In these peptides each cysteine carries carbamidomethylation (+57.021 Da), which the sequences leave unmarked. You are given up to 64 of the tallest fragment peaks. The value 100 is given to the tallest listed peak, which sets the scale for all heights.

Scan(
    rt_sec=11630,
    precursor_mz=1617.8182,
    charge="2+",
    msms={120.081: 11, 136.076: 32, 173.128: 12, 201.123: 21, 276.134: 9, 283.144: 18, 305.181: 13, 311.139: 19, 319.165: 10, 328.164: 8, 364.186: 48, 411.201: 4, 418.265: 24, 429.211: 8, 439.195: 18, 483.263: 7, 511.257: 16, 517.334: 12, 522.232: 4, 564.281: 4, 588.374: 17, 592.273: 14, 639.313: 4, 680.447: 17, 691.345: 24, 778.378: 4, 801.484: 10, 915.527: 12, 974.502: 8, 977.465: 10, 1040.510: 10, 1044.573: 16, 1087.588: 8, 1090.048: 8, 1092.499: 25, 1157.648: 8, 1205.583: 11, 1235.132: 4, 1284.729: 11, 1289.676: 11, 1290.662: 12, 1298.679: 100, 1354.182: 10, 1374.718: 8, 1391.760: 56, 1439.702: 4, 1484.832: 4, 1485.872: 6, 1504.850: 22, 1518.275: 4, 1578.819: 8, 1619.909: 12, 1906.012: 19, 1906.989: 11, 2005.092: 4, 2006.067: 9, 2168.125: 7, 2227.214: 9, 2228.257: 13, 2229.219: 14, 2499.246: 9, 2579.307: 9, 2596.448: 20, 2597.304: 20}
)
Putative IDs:
1) SIYFQPPSFYVSAQDLPHIENGGVAVLTGK (99%)
PTMs: none
Formula: C150H224N36O44
Calculated monoisotopic mass: 3233.6397 Da
Bond coverage: 18 of 29
Peak annotations:
- y3, 305.18
- y4, 418.27
- y5, 517.33
- y6, 588.37
- y9, 801.48
- y10, 915.53
- y11, 1044.57
- y12, 1157.65
- y14, 1391.76
- y15, 1504.85
- y19, 1906.01
- y20, 2005.09
- y21, 2168.13
- y24, 2499.25
- y25^2+, 1298.68
- b2, 201.12
- b3, 364.19
- b4, 511.26
- b5, 639.31
- y14-17, 1374.72
- y25-17, 2579.31
- y25-18^2+, 1289.68
- y26-17^2+, 1354.18
- a2, 173.13
- a4, 483.26
- internal-FQ, 276.13
- internal-YF-28, 283.14
- internal-YF, 311.14
- internal-NGGV, 328.16
- internal-PPSF, 429.21
- internal-YFQ, 439.20
- internal-PPSFY, 592.27
- internal-PPSFYV, 691.35
- immonium F, 120.08
- immonium Y, 136.08

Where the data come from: The sample comes from Homo sapiens. Sample conditions: run type: fraction series; strain: HEK293; material: cells; dose: 250 µg peptide; fraction: 04. Cleaved with trypsin. Fragmentation | HCD.